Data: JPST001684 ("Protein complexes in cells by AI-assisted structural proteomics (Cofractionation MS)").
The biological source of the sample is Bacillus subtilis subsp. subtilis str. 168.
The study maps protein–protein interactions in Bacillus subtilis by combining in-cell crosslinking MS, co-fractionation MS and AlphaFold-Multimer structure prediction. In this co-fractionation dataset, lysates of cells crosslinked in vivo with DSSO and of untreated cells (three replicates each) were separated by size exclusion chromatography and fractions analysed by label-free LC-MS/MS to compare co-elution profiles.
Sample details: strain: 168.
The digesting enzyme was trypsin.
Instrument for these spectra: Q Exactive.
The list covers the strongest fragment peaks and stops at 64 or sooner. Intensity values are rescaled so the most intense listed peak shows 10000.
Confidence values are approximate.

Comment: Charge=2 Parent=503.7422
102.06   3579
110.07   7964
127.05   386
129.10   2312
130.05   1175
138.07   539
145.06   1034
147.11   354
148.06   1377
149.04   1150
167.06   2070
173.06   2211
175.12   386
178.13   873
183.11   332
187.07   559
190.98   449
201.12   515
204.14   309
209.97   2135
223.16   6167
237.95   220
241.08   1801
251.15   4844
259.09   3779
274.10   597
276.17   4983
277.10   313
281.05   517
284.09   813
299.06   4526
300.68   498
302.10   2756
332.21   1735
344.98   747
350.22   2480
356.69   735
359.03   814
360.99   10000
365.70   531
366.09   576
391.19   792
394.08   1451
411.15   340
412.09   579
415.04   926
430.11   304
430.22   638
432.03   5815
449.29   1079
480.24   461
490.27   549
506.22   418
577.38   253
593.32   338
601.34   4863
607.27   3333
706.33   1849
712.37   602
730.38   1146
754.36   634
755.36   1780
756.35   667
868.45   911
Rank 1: HIVVKEEE with an aluminium ion in place of three protons (+23.958 Da) (unlocalised)
Probability correct: 0.90
Measured neutral mass: 1005.470 Da
Labelled peaks:
- immonium E, 102.06
- immonium H, 110.07
- y1-18, 130.05
- y1, 148.06
- a2, 223.16
- b2, 251.15
- y2-18, 259.09
- y2, 277.10
- b3-18, 332.21
- b3, 350.22
- b6-18^2, 356.69
- b6^2, 365.70
- internal KE[Cation:Al]E, 411.15
- y3-18, 412.09
- y3, 430.11
- b7^2, 430.22
- b4, 449.29
- internal VVKE[Cation:Al], 480.24
- b5, 577.38
- b6-18, 712.37
- b6, 730.38